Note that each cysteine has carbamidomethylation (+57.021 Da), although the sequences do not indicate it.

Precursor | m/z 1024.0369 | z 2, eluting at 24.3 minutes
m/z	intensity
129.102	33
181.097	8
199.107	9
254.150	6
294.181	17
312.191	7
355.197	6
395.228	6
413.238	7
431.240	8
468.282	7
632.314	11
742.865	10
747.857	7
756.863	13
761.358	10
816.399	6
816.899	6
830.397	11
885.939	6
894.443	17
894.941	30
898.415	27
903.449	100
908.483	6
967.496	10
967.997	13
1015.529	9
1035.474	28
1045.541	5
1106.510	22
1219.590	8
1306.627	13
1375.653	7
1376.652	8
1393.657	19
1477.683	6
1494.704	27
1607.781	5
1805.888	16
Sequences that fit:
1. IKPTITSSLAHHESNHFK - 99%
Modifications: none
Intensity explained: 84%
Observed mass: 2046.059 Da
Explained peaks: y1-H2O at 129.102; int. PT-H2O at 181.097; int. PT at 199.107; y2 at 294.181; int. PTI at 312.191; int. PTIT at 413.238; y3 at 431.240; y5 at 632.314; y13++ at 747.857; y6 at 761.358; y16-H2O++ at 894.443; y16-NH3++ at 894.941; y7 at 898.415; y16++ at 903.449; y17++ at 967.496; y17++ iso1 at 967.997; p-NH3++ at 1015.529; y8 at 1035.474; y9 at 1106.510; y10 at 1219.590; y11 at 1306.627; y12-H2O at 1375.653; y12-H2O iso1 at 1376.652; y12 at 1393.657; y13-NH3 at 1477.683; y13 at 1494.704; y14 at 1607.781; y16 at 1805.888

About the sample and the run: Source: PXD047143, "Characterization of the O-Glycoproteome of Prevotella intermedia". Origin (species): Prevotella intermedia ATCC 25611 = DSM 20706. Recorded for this sample: strain: ATCC 25611. For digestion, trypsin was used. The mass spectrometer used for acquisition was Orbitrap Fusion Lumos.